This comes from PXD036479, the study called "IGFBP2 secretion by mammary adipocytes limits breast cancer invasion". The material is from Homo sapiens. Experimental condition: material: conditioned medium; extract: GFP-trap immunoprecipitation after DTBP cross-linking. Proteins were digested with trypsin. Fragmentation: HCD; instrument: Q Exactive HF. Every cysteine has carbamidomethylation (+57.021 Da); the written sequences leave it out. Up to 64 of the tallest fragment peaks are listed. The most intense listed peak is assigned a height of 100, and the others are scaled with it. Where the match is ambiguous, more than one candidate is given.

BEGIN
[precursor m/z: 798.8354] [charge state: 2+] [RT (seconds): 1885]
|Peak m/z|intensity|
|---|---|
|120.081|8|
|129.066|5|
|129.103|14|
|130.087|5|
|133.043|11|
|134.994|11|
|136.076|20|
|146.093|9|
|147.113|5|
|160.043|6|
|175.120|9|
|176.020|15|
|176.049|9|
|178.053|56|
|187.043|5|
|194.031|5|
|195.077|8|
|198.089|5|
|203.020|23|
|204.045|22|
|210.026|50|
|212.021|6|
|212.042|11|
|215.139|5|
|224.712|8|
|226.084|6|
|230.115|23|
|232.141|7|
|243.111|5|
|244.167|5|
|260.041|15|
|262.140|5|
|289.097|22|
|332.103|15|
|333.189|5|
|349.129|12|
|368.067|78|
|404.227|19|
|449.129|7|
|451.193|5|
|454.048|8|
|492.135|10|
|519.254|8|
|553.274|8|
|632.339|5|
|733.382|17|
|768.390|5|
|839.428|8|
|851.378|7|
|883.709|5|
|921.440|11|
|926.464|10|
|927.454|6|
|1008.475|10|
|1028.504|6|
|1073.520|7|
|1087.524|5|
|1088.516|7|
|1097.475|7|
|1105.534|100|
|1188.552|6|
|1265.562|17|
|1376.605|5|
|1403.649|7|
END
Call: [Carbamyl]-CQCPSGMTLDATGR (probable, 90%)
Modified residues: carbamylation on the N-terminus
Elemental formula: C60H101N21O24S3
Calculated mass: 1595.6490 Da
Mass error: +4.5 ppm
Bonds covered: 12 of 13
From protein: Fibrillin-1 (FBN1, P35555)
Order not shown by the fragments: G6-M7
Fragment ions:
ion	m/z
y1	175.120
y2	232.141
y3	333.189
y4	404.227
y5	519.254
y6	632.339
y7	733.382
y9	921.440
y10	1008.475
y11	1105.534
y11++	553.274
y12	1265.562
b1	204.045
b2	332.103
b3	492.135
y11-H2O	1087.524
y11-NH3	1088.516
y13-NH3	1376.605
a1	176.049
internal ATG	230.115
Imm-C(cam)	133.043